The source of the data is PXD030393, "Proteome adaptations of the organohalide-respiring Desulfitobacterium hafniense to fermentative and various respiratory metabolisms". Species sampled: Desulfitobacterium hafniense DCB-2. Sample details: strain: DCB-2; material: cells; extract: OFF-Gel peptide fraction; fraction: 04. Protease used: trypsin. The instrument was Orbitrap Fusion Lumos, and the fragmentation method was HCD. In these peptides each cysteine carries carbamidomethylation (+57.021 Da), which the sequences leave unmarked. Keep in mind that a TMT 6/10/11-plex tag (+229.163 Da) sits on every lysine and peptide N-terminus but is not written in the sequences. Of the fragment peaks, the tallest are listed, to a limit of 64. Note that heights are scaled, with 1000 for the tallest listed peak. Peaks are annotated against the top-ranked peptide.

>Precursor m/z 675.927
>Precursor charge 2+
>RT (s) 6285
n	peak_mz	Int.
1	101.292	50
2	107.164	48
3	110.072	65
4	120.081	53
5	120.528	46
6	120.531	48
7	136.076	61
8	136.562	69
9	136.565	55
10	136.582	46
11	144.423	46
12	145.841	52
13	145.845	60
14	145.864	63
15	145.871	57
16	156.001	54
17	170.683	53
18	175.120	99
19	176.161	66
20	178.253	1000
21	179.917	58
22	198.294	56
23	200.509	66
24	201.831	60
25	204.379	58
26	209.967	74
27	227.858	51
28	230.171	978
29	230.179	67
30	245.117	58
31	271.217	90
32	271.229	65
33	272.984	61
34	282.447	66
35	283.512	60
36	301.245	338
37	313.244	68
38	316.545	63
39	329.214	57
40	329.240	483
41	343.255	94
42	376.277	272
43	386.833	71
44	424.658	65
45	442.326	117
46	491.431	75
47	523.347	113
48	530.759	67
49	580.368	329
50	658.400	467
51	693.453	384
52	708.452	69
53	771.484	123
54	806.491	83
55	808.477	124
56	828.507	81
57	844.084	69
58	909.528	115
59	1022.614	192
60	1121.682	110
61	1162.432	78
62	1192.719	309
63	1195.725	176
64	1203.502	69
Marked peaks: tag ion 230.171; b1 329.240; b4 658.400; y4 693.453; a1 301.245; y3 580.368; y1 376.277; y7 1022.614; y5 808.477; b5 771.484; b2 442.326; y6 909.528; y2 523.347; b6 828.507; imm. F 120.081
Call: VLTDLGFK (prob. 99%)
PTMs: only the fixed ones
Calculated mass: 1349.8324 Da
Matched intensity: 48%
Cleavages seen: 7 of 7
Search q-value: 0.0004
Protein match: Single-stranded-DNA-specific exonuclease RecJ (Dhaf_3611, B8FQU1)
Species: Desulfitobacterium hafniense
Order not fixed by the main ion series: none